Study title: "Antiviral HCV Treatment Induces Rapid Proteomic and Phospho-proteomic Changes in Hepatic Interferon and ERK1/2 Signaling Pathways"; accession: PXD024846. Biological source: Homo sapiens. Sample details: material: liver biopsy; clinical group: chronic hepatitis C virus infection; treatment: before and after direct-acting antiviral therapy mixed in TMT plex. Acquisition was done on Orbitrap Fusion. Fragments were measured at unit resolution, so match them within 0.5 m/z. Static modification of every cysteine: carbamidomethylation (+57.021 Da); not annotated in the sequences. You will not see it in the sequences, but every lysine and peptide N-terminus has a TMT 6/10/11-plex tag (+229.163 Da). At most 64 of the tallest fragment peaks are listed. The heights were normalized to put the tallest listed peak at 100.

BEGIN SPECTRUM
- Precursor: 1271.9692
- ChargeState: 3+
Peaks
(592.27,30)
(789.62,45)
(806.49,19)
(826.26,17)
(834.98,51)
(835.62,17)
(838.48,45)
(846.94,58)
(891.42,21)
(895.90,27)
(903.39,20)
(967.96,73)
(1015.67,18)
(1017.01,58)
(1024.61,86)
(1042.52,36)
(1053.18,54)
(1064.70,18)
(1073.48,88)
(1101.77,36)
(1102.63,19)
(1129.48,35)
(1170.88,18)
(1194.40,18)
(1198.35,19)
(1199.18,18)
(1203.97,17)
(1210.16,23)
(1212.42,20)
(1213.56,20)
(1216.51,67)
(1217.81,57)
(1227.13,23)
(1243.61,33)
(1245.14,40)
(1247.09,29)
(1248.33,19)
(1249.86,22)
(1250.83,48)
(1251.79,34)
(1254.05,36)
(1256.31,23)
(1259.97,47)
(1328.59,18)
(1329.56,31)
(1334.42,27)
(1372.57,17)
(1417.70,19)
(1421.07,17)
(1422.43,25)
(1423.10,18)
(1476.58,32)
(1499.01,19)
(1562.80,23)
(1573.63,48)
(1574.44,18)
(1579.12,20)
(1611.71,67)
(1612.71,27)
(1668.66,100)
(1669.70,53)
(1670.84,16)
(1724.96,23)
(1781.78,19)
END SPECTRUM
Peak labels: no ion series assigned
Putative peptide: no reliable match